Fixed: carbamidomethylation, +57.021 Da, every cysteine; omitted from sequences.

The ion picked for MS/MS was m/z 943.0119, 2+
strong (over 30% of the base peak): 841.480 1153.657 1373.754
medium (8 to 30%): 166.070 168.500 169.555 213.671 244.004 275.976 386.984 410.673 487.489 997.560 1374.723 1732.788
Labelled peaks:
y9	841.480
y11	997.560
y13	1153.657
y15	1373.754
Interpretation: VNAQVGYGVGVPGDAGALLK (prob. 0.60) or something else (prob. 0.40)
Precursor neutral mass: 1884.009 Da

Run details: Sample organism: Ferrimicrobium acidiphilum DSM 19497. Recorded for this sample: strain: DSM 19497; material: cells. The peptides come from proteins digested with trypsin. Instrument: Orbitrap Fusion (fragmentation by HCD).